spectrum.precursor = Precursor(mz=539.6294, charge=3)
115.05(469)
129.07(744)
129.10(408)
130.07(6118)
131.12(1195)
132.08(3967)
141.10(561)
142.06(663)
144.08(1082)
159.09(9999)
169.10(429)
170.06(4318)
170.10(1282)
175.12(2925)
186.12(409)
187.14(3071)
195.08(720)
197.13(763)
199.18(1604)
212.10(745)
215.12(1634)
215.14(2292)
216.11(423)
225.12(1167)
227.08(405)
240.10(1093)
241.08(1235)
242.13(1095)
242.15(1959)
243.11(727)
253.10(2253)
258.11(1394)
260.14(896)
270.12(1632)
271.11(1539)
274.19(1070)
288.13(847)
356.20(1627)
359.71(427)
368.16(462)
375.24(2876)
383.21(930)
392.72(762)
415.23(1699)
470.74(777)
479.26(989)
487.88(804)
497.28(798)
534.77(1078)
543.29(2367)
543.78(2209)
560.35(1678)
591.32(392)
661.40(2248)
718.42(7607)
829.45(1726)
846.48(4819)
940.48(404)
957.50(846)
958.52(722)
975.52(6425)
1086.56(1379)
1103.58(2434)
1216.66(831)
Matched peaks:
y(1)	175.12
y(2)	274.19
y(3)	375.24
y(4)	560.35
y(5)	661.40
y(6)	718.42
y(6)^2	359.71
y(7)	846.48
y(8)	975.52
y(9)	1103.58
y(10)	1216.66
b(2)	288.13
y(7)-NH3	829.45
y(7)-NH3^2	415.23
y(8)-H2O	957.50
y(8)-H2O^2	479.26
y(9)-NH3	1086.56
y(9)-H2O^2	543.29
y(9)-NH3^2	543.78
b(2)-H2O	270.12
b(3)-H2O	383.21
a(2)	260.14
int. TL-CO	187.14
int. TL-H2O	197.13
int. TL	215.14
int. QE-H2O	240.10
int. LQ	242.15
int. QE	258.11
imm(W)	159.09
Best hit: WTLLQEQGTK[Carbamidomethyl]TVR 0.90
Theoretical neutral mass: 1615.8682 Da
Precursor error: -1.1 ppm
Matched intensity: 62%
Bond coverage: 11 of 12
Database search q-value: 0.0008
Measured neutral mass: 1615.866 Da
Stretches of unproven order: W1-T2

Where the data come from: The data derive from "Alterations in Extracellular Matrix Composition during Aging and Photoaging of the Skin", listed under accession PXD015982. Organism of origin: Homo sapiens. The study examines how intrinsic aging and photoaging change the proteomic composition of the human dermal extracellular matrix. Skin from six donors in two groups (likely young and aged) was sampled at the hip, the inner arm (sun-protected) and the forearm (sun-exposed). Each sample was split into sequential cellular, soluble ECM and insoluble ECM fractions, which were analysed separately. Cryo-milled skin was extracted step-wise into a cellular fraction (NaCl/CHAPS), a soluble ECM fraction (chaotrope) and an insoluble ECM fraction (CNBr digest). Each fraction was digested by FASP with trypsin and analysed by nanoLC C18 120-min gradient on an LTQ Orbitrap Velos with top-20 CID. Recorded for this sample: material: skin, hip. The protease here was trypsin. Acquired on LTQ Orbitrap Velos.